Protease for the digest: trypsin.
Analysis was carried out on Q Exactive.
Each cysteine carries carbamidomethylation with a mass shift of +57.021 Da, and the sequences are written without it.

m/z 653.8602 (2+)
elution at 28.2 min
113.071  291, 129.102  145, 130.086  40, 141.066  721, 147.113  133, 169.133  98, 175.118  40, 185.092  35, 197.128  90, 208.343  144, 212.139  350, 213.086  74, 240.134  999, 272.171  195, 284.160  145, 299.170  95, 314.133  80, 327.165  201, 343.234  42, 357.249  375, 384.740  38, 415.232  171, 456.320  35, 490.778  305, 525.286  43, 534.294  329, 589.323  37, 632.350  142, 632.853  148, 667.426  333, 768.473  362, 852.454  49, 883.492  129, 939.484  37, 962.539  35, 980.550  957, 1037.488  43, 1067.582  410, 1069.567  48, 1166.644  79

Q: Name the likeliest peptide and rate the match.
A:
1) [+43.0058]-PVSPDTPARPVK (0.85)

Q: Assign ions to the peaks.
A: [(113.07, "a1"), (129.10, "y1-18"), (130.09, "y1-17"), (141.07, "b1"), (147.11, "y1"), (169.13, "int. PV-28"), (185.09, "int. SP"), (197.13, "int. PV"), (212.14, "a2"), (213.09, "int. PD"), (240.13, "b2"), (284.16, "int. VSP"), (299.17, "a3"), (314.13, "int. PDT"), (327.17, "b3"), (343.23, "y3"), (384.74, "y7^2"), (490.78, "y9^2"), (525.29, "y10-18^2"), (534.29, "y10^2"), (667.43, "y6"), (768.47, "y7"), (883.49, "y8"), (962.54, "y9-18"), (980.55, "y9"), (1067.58, "y10"), (1166.64, "y11")]